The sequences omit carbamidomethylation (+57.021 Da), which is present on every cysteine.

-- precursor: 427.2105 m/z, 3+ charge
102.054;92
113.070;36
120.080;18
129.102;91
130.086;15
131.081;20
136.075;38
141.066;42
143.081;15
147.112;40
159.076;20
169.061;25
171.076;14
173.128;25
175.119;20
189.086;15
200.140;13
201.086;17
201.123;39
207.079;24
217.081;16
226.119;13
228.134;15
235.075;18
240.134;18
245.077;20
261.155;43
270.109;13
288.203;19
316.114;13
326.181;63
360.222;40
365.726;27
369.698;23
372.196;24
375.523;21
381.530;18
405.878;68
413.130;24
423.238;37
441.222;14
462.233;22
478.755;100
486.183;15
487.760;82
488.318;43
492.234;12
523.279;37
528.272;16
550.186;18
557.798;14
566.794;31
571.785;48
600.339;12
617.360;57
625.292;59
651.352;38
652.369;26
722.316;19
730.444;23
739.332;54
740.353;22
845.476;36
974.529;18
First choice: M[Oxidation]SAEDIEKVNK, 99%
Formula: C52H90N14O21S
Monoisotopic mass: 1278.6126 Da
Precursor error: -2.3 ppm
Neutral mass: 1278.610 Da
What each peak is:
102.054;92 (imm E)
113.070;36 (?)
120.080;18 (?)
129.102;91 (y1-H2O)
130.086;15 (y1-NH3)
131.081;20 (y2^2)
136.075;38 (?)
141.066;42 (?)
143.081;15 (?)
147.112;40 (y1)
159.076;20 (?)
169.061;25 (?)
171.076;14 (b2-CH4SO)
173.128;25 (?)
175.119;20 (?)
189.086;15 (?)
200.140;13 (?)
201.086;17 (?)
201.123;39 (?)
207.079;24 (a2)
217.081;16 (?)
226.119;13 (?)
228.134;15 (?)
235.075;18 (b2)
240.134;18 (?)
245.077;20 (?)
261.155;43 (y2)
270.109;13 (?)
288.203;19 (?)
316.114;13 (int AED)
326.181;63 (?)
360.222;40 (y3)
365.726;27 (y6^2)
369.698;23 (?)
372.196;24 (?)
375.523;21 (?)
381.530;18 (?)
405.878;68 (parent-CH4SO^3)
413.130;24 (?)
423.238;37 (y7^2)
441.222;14 (?)
462.233;22 (?)
478.755;100 (y8-H2O^2)
486.183;15 (b5-CH4SO)
487.760;82 (y8^2)
488.318;43 (y4)
492.234;12 (?)
523.279;37 (y9^2)
528.272;16 (?)
550.186;18 (b5)
557.798;14 (?)
566.794;31 (y10^2)
571.785;48 (?)
600.339;12 (y5-NH3)
617.360;57 (y5)
625.292;59 (?)
651.352;38 (?)
652.369;26 (?)
722.316;19 (?)
730.444;23 (y6)
739.332;54 (?)
740.353;22 (?)
845.476;36 (y7)
974.529;18 (?)

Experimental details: Sample from Homo sapiens. Protease: trypsin. The data were collected using HCD fragmentation.